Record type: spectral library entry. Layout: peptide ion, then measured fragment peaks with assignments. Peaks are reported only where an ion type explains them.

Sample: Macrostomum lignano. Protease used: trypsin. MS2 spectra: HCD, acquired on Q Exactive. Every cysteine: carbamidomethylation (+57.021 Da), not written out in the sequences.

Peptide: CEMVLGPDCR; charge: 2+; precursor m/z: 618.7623
<pre>
- 102.055 ... 18 "immonium E"
- 104.053 ... 12 "immonium M"
- 112.087 ... 6 "immonium R-NH3"
- 133.043 ... 30 "a1+"
- 158.092 ... 9 "y1-NH3+"
- 175.119 ... 37 "y1+"
- 262.086 ... 49 "a2+"
- 268.165 ... 7 "internal LGP"
- 272.070 ... 7 "b2-H2O+"
- 290.081 ... 100 "b2+"
- 335.150 ... 92 "y2+"
- 421.122 ... 61 "b3+"
- 520.187 ... 7 "b4+"
- 530.203 ... 7 "y4-NH3+"
- 547.228 ... 10 "y4+"
- 604.251 ... 50 "y5+"
- 717.333 ... 49 "y6+"
- 816.404 ... 17 "y7+"
- 947.447 ... 20 "y8+"
</pre>
Confidence: confident, 99%

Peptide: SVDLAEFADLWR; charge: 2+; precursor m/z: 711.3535
<pre>
- 102.056 ... 2 "immonium E"
- 112.087 ... 2 "immonium R-NH3"
- 120.081 ... 29 "immonium F"
- 157.134 ... 5 "internal LA-CO"
- 158.092 ... 4 "y1-NH3+"
- 159.092 ... 9 "immonium W"
- 159.113 ... 100 "a2+"
- 169.097 ... 2 "b2-H2O+"
- 173.092 ... 4 "internal AE-CO"
- 175.119 ... 25 "y1+"
- 185.129 ... 7 "internal LA"
- 187.108 ... 35 "b2+"
- 191.118 ... 2 "internal FA-CO"
- 201.087 ... 7 "internal AE"
- 201.124 ... 30 "internal DL-CO"
- 215.102 ... 4 "internal VD"
- 219.113 ... 2 "internal FA"
- 229.119 ... 17 "internal DL"
- 284.124 ... 3 "b3-H2O+"
- 300.155 ... 8 "internal DLA"
- 300.171 ... 2 "internal LW"
- 302.135 ... 70 "b3+"
- 314.170 ... 2 "internal LAE"
- 328.186 ... 3 "internal VDL"
- 334.139 ... 4 "internal FAD"
- 344.172 ... 8 "y2-NH3+"
- 348.156 ... 3 "internal AEF"
- 361.198 ... 9 "y2+"
- 387.223 ... 5 "a4+"
- 397.208 ... 5 "b4-H2O+"
- 415.219 ... 5 "b4+"
- 429.198 ... 2 "internal DLAE"
- 457.253 ... 2 "y3-NH3+"
- 468.245 ... 3 "b5-H2O+"
- 474.283 ... 27 "y3+"
- 486.257 ... 2 "b5+"
- 589.310 ... 9 "y4+"
- 660.347 ... 14 "y5+"
- 807.416 ... 26 "y6+"
- 936.457 ... 23 "y7+"
- 1007.495 ... 32 "y8+"
- 1120.580 ... 7 "y9+"
- 1235.604 ... 13 "y10+"
</pre>
Confidence: confident, 99%

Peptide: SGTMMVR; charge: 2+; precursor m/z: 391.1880
<pre>
- 104.053 ... 17 "immonium M"
- 112.087 ... 8 "immonium R-NH3"
- 117.066 ... 23 "a2+"
- 145.061 ... 22 "b2+"
- 157.108 ... 4 "y1-H2O+"
- 158.093 ... 15 "y1-NH3+"
- 175.119 ... 100 "y1+"
- 218.114 ... 4 "a3+"
- 228.098 ... 10 "b3-H2O+"
- 246.109 ... 14 "b3+"
- 257.161 ... 15 "y2-NH3+"
- 274.187 ... 24 "y2+"
- 338.667 ... 48 "y6-H2O++"
- 388.201 ... 7 "y3-NH3+"
- 405.228 ... 93 "y3+"
- 536.269 ... 65 "y4+"
- 637.316 ... 22 "y5+"
- 676.327 ... 8 "y6-H2O+"
- 694.338 ... 16 "y6+"
</pre>
Confidence: confident, 99%

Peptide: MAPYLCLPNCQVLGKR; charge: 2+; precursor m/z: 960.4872
<pre>
- 104.053 ... 4 "immonium M"
- 133.043 ... 3 "immonium C(cam)"
- 136.076 ... 10 "immonium Y"
- 141.102 ... 2 "internal AP-CO"
- 158.093 ... 2 "y1-NH3+"
- 169.097 ... 3 "internal AP"
- 175.090 ... 9 "a2+"
- 175.119 ... 20 "y1+"
- 203.086 ... 9 "b2+"
- 212.103 ... 2 "internal PN"
- 233.129 ... 61 "internal PY-CO"
- 246.127 ... 8 "internal LC-CO"
- 249.160 ... 2 "internal YL-CO"
- 261.124 ... 70 "internal PY"
- 274.122 ... 15 "internal LC"
- 277.154 ... 2 "internal YL"
- 282.127 ... 2 "b3-H2O+"
- 300.138 ... 13 "b3+"
- 303.213 ... 3 "y2+"
- 332.161 ... 9 "internal APY"
- 360.236 ... 14 "y3+"
- 372.133 ... 3 "internal PNC"
- 374.208 ... 36 "internal PYL"
- 387.204 ... 3 "internal LCL"
- 435.207 ... 7 "a4+"
- 437.185 ... 4 "internal YLC"
- 445.244 ... 5 "internal APYL"
- 463.201 ... 7 "b4+"
- 473.321 ... 8 "y4+"
- 500.192 ... 5 "internal PNCQ"
- 534.239 ... 21 "internal PYLC"
- 536.290 ... 9 "y9++"
- 548.289 ... 3 "a5+"
- 572.386 ... 4 "y5+"
- 576.286 ... 7 "b5+"
- 592.834 ... 2 "y10++"
- 599.262 ... 5 "internal PNCQV"
- 647.322 ... 9 "internal PYLCL"
- 672.851 ... 2 "y11++"
- 700.443 ... 2 "y6+"
- 708.321 ... 2 "a6+"
- 712.342 ... 3 "internal PNCQVL"
- 729.391 ... 7 "y12++"
- 736.314 ... 4 "b6+"
- 810.917 ... 2 "y13++"
- 859.450 ... 14 "y14++"
- 859.951 ... 17 "y14++ iso1"
- 894.964 ... 3 "y15++"
- 974.513 ... 4 "y8+"
- 1054.547 ... 7 "y9-NH3+"
- 1071.574 ... 100 "y9+"
- 1184.657 ... 20 "y10+"
- 1327.660 ... 2 "y11-NH3+"
- 1344.689 ... 25 "y11+"
- 1457.772 ... 9 "y12+"
- 1620.819 ... 2 "y13+"
- 1621.831 ... 3 "y13+ iso1"
</pre>
Confidence: confident, 99%

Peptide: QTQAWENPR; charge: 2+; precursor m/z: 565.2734
<pre>
- 101.072 ... 78 "a1+"
- 102.055 ... 23 "immonium E"
- 112.087 ... 9 "immonium R-NH3"
- 158.093 ... 14 "y1-NH3+"
- 159.092 ... 34 "immonium W"
- 175.119 ... 72 "y1+"
- 202.119 ... 19 "a2+"
- 212.103 ... 65 "b2-H2O+"
- 213.088 ... 28 "b2-NH3+"
- 230.114 ... 31 "b2+"
- 255.145 ... 36 "y2-NH3+"
- 272.172 ... 62 "y2+"
- 340.162 ... 22 "b3-H2O+"
- 341.145 ... 51 "b3-NH3+"
- 369.188 ... 16 "y3-NH3+"
- 386.215 ... 50 "y3+"
- 411.199 ... 11 "b4-H2O+"
- 412.182 ... 19 "b4-NH3+"
- 441.715 ... 13 "y7-H2O++"
- 515.258 ... 77 "y4+"
- 556.268 ... 57 "p-H2O++"
- 701.337 ... 100 "y5+"
- 772.375 ... 99 "y6+"
- 883.410 ... 22 "y7-NH3+"
- 900.434 ... 65 "y7+"
- 1001.480 ... 12 "y8+"
</pre>
Confidence: confident, 99%

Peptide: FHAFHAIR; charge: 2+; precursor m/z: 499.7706
<pre>
- 110.072 ... 100 "immonium H"
- 112.087 ... 3 "immonium R-NH3"
- 120.081 ... 36 "immonium F"
- 158.092 ... 5 "y1-NH3+"
- 175.119 ... 26 "y1+"
- 257.140 ... 13 "a2+"
- 285.135 ... 42 "b2+"
- 288.203 ... 5 "y2+"
- 338.162 ... 6 "b3-H2O+"
- 356.172 ... 20 "b3+"
- 359.241 ... 5 "y3+"
- 426.236 ... 21 "y7++"
- 427.209 ... 6 "internal AFHA"
- 479.273 ... 3 "y4-NH3+"
- 496.299 ... 10 "y4+"
- 643.368 ... 22 "y5+"
- 697.378 ... 3 "y6-NH3+"
- 714.405 ... 46 "y6+"
</pre>
Confidence: confident, 99%